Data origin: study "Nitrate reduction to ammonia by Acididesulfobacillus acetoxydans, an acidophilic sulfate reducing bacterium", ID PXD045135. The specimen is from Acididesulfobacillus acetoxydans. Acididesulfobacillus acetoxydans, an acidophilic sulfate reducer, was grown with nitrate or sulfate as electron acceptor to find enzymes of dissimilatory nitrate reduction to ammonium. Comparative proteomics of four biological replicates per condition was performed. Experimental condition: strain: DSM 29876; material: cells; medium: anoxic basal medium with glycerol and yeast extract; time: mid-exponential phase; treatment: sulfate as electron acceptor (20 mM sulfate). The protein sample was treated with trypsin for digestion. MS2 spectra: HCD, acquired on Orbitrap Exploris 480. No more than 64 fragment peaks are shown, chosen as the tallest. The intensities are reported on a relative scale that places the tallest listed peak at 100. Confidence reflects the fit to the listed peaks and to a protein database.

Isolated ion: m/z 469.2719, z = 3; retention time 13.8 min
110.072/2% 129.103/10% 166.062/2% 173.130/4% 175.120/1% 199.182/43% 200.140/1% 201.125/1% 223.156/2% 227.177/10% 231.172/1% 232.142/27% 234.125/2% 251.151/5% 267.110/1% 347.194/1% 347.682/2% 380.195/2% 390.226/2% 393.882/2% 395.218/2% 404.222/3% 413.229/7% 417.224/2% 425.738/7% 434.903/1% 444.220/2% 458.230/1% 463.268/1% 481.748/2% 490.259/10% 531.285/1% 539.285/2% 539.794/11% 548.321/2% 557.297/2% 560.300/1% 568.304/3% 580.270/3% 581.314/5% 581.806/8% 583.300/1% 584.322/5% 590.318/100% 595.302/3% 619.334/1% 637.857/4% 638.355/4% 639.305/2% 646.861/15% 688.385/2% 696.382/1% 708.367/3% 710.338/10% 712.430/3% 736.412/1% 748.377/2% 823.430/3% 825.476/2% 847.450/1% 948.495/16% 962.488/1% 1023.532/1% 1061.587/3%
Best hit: LITVEHIRPDGR (0.99)
Modifications: none | Molecular formula: C61H104N20O18 | Theoretical neutral mass: 1404.7837 Da | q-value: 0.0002 | Protein match: Polyribonucleotide nucleotidyltransferase (pnp, A0A8S0WH99) | Location: 313-324 | Organism: Acididesulfobacillus acetoxydans | Neutral mass: 1404.794 Da | Order taken from the database: H6-R8, P9-D10
Matched peaks:
immonium H	110.072
internal-TV-CO	173.130
y1	175.120
a2	199.182
internal-TV	201.125
internal-HI-CO	223.156
b2	227.177
y2	232.142
internal-HI	251.151
internal-EH	267.110
internal-EHI	380.195
y10+++	393.882
y7-NH3++	417.224
y7++	425.738
y4	444.220
p-H2O+++	463.268
y8-NH3++	481.748
y8++	490.259
y9-NH3++	531.285
y9++	539.794
y10-H2O++	581.314
y10-NH3++	581.806
y5-NH3	583.300
y10++	590.318
y11-H2O++	637.857
y11-H2O++ iso1	638.355
y11++	646.861
y6-NH3	696.382
y8-NH3	962.488